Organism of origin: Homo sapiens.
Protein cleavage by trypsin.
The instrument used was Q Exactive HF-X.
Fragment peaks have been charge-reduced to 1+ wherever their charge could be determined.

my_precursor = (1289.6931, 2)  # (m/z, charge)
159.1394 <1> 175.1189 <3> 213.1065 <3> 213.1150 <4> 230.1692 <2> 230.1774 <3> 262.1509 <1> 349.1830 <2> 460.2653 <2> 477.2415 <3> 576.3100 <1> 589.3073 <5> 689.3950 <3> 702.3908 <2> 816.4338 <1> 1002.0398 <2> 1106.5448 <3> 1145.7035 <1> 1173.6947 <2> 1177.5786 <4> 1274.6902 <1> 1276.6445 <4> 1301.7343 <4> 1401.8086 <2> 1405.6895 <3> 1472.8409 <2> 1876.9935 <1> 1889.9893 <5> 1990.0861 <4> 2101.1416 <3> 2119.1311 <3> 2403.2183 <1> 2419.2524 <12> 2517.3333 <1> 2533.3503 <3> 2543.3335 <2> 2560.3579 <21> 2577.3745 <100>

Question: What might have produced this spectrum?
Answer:
#1 (+229.16)-TEELNK(+229.16)EVASNSELVQSSR, confident, 99%

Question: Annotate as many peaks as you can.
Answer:
| m/z | ion |
|---|---|
| 1889.9893 | b13+ |
| 589.3073 | b3+ |
| 1990.0861 | y16+ |
| 1177.5786 | y11+ |
| 1276.6445 | y12+ |
| 175.1189 | y1+ |
| 2101.1416 | y17-H2O+ |
| 689.3950 | y6+ |
| 477.2415 | y4+ |
| 2119.1311 | y17+ |
| 1405.6895 | y13+ |
| 1106.5448 | y10+ |
| 1002.0398 | b14++ |
| 230.1692 | intact tag |
| 1401.8086 | b8+ |
| 460.2653 | b2+ |
| 702.3908 | b4+ |
| 1472.8409 | b9+ |
| 349.1830 | y3+ |
| 1173.6947 | b6+ |
| 816.4338 | b5+ |
| 262.1509 | y2+ |
| 576.3100 | y5+ |
| 1876.9935 | y15+ |